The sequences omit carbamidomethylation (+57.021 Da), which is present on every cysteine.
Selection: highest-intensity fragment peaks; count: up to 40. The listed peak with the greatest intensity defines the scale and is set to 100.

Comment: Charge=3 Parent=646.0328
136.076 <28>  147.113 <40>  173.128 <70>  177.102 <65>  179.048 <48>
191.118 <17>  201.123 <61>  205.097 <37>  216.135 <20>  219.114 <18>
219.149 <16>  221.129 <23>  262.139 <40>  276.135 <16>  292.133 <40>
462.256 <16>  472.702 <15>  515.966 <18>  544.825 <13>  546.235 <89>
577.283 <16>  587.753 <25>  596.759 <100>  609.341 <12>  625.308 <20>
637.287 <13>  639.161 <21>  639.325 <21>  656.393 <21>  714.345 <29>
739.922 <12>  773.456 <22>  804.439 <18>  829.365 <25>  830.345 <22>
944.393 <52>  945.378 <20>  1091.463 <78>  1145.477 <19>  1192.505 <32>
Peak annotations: 179.048: y1 | 292.133: y2 | 625.308: y5 | 739.922: y13²⁺ | 804.439: y14²⁺ | 201.123: b2 | 656.393: b12²⁺ | 173.128: a2
Peptide candidates: {"ISKEVLAGRPLFPHVLC": "90%"}
PTMs: only the fixed ones | Elemental formula: C89H146N24O22S | Backbone bonds with an ion: 6 of 16 | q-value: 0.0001 | Protein match: Heterogeneous nuclear ribonucleoprotein U (HNRNPU, Q00839) | Location: 434-450 | Precursor neutral mass: 1935.077 Da | Order not shown by the fragments: I1-S2, V5-F12, P13-V15

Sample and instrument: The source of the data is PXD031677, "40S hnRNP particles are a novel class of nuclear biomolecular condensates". Taxonomy: Homo sapiens. Peptides were generated by digestion with trypsin.